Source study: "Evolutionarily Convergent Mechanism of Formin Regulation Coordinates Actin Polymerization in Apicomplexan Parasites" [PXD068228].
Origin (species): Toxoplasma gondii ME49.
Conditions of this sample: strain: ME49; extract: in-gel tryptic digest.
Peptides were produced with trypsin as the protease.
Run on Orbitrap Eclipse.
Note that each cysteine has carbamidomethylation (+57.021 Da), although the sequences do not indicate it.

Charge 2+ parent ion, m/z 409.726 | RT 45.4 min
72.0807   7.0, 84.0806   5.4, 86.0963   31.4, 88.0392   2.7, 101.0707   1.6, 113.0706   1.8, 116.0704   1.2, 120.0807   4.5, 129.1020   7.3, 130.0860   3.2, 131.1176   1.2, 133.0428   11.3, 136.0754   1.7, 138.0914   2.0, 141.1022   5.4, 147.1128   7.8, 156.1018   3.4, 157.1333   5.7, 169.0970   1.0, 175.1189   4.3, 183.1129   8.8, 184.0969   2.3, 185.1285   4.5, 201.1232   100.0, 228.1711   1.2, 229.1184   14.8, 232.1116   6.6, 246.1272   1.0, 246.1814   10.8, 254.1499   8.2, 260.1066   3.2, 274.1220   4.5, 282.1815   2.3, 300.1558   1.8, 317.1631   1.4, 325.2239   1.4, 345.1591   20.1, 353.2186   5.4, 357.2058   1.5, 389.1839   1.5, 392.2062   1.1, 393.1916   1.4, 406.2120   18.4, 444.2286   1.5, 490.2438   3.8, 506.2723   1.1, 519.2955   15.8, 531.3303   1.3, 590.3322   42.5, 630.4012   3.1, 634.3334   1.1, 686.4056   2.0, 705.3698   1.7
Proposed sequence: DLALCVK (0.99)
Mods: only the fixed ones
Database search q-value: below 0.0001
From protein: isocitrate dehydrogenase (NADP(+)) (TGME49_313140, S8EUA8)
Precursor neutral mass: 817.437 Da
Peak assignments:
72.0807   7.0 Imm-V, 84.0806   5.4 Imm-K-NH3, 86.0963   31.4 Imm-L/I, 88.0392   2.7 a1, 101.0707   1.6 ?, 113.0706   1.8 ?, 116.0704   1.2 ?, 120.0807   4.5 ?, 129.1020   7.3 y1-H2O, 130.0860   3.2 y1-NH3, 131.1176   1.2 ?, 133.0428   11.3 Imm-C(cam), 136.0754   1.7 ?, 138.0914   2.0 ?, 141.1022   5.4 ?, 147.1128   7.8 y1, 156.1018   3.4 ?, 157.1333   5.7 internal LA-CO, 169.0970   1.0 ?, 175.1189   4.3 ?, 183.1129   8.8 ?, 184.0969   2.3 ?, 185.1285   4.5 internal LA, 201.1232   100.0 a2, 228.1711   1.2 y2-H2O, 229.1184   14.8 b2, 232.1116   6.6 internal CV-CO, 246.1272   1.0 internal LC-CO, 246.1814   10.8 y2, 254.1499   8.2 ?, 260.1066   3.2 internal CV, 274.1220   4.5 internal LC, 282.1815   2.3 ?, 300.1558   1.8 b3, 317.1631   1.4 ?, 325.2239   1.4 ?, 345.1591   20.1 internal ALC, 353.2186   5.4 ?, 357.2058   1.5 ?, 389.1839   1.5 y3-NH3, 392.2062   1.1 ?, 393.1916   1.4 ?, 406.2120   18.4 y3, 444.2286   1.5 internal ALCV, 490.2438   3.8 ?, 506.2723   1.1 ?, 519.2955   15.8 y4, 531.3303   1.3 ?, 590.3322   42.5 y5, 630.4012   3.1 ?, 634.3334   1.1 ?, 686.4056   2.0 ?, 705.3698   1.7 ?